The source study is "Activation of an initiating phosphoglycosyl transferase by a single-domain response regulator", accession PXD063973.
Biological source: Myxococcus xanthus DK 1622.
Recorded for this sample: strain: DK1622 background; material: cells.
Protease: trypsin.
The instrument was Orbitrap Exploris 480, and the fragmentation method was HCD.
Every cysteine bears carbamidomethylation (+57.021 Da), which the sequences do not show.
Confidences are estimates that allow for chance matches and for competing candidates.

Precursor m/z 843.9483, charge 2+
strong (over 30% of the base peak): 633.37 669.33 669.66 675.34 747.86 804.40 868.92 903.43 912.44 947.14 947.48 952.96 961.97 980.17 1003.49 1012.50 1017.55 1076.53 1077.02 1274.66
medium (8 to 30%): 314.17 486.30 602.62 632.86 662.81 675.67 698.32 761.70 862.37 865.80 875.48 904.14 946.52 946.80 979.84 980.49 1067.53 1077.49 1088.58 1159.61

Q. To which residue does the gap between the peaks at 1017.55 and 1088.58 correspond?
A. Subtraction gives 71.03, which matches the residue mass of alanine (A) (71.04).

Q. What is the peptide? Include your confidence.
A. AELVWAAANAGFPTLR
Est. probability: 0.99

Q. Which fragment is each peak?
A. 1274.66 = y12, 1017.55 = y10, 633.37 = y5, 314.17 = b3, 1088.58 = y11, 980.49 = b10-NH3, 946.52 = y9, 486.30 = y4, 875.48 = y8

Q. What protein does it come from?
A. Serine aminopeptidase S33 domain-containing protein (MXAN_3284, Q1D790), residues 53 to 68.